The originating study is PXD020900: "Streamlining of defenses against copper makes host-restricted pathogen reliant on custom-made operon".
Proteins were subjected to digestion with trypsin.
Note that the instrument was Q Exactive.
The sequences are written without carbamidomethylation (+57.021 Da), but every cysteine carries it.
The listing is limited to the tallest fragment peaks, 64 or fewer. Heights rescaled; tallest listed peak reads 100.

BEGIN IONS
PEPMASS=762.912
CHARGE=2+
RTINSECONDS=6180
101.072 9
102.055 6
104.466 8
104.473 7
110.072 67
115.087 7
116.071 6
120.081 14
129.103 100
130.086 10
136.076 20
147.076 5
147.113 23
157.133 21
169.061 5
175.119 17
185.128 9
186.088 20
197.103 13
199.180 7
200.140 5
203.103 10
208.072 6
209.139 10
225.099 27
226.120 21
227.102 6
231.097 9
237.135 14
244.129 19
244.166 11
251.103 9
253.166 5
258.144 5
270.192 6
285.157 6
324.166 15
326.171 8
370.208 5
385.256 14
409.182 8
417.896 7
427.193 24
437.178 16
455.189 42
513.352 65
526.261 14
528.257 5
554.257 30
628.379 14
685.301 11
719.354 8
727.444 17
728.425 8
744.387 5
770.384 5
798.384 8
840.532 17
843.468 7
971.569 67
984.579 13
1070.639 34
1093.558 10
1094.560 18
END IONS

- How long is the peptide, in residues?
  13 residues long.

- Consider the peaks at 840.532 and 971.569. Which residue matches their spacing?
  The interval measures 131.037 and matches methionine (M), residue mass 131.040.

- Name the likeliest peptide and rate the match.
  {"TESHVMLVDLRPK": "99%"}

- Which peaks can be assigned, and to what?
  129.103: y1-H2O; 110.072: imm H; 971.569: y8; 513.352: y4; 455.189: b4; 1070.639: y9; 554.257: b5; 225.099: internal-SH; 427.193: a4; 147.113: y1; 840.532: y7; 727.444: y6; 437.178: b4-H2O; 324.166: internal-SHV; 526.261: a5; 237.135: internal-HV; 628.379: y5; 197.103: internal-SH-CO; 685.301: b6; 244.166: y2; 203.103: a2; 130.086: y1-NH3; 209.139: internal-HV-CO; 231.097: b2; 798.384: b7; 270.192: internal-LR; 102.055: imm E; 770.384: a7

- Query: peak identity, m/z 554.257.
  The ion at m/z 554.257 is b5, corresponding to the first 5 residues (TESHV), charge 1+.

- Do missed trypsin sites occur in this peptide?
  Zero.

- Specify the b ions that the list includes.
  b2, b4, b5, b6 and b7.